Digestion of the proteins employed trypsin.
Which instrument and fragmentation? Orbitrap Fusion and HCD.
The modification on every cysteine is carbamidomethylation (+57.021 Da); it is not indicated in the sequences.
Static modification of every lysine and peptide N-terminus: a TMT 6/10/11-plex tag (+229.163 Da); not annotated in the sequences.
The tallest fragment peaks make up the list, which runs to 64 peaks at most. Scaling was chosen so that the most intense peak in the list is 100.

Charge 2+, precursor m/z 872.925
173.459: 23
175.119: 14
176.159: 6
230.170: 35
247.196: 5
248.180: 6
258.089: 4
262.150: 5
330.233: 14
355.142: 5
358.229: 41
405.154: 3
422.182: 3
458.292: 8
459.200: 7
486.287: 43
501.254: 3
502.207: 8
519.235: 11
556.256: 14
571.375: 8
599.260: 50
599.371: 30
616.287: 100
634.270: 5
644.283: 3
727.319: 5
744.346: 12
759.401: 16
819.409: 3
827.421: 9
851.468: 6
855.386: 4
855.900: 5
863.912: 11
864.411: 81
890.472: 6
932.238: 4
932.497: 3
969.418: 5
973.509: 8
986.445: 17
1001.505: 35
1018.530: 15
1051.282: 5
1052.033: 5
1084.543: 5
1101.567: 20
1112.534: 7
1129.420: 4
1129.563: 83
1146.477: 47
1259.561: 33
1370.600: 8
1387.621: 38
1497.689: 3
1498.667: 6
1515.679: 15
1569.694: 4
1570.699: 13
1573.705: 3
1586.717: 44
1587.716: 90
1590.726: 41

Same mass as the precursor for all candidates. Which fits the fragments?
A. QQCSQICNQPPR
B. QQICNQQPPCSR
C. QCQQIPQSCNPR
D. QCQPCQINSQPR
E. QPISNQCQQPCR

B (QQICNQQPPCSR).

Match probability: 99%
Identified fragments: 175.119 y1; 230.170 cleaved tag; 258.089 int(PC); 262.150 y2; 330.233 a1; 355.142 int(PPC); 358.229 b1; 405.154 y3-NH3; 422.182 y3; 458.292 a2; 486.287 b2; 502.207 y4-NH3; 519.235 y4; 571.375 a3; 599.260 y5-NH3; 599.371 b3; 616.287 y5; 727.319 y6-NH3; 744.346 y6; 759.401 b4; 863.912 prec-H2O 2+; 864.411 prec-NH3 2+; 969.418 y8-NH3; 973.509 a6; 986.445 y8; 1001.505 b6; 1101.567 a7; 1112.534 b7-NH3; 1129.563 b7; 1146.477 y9; 1259.561 y10; 1370.600 y11-NH3; 1387.621 y11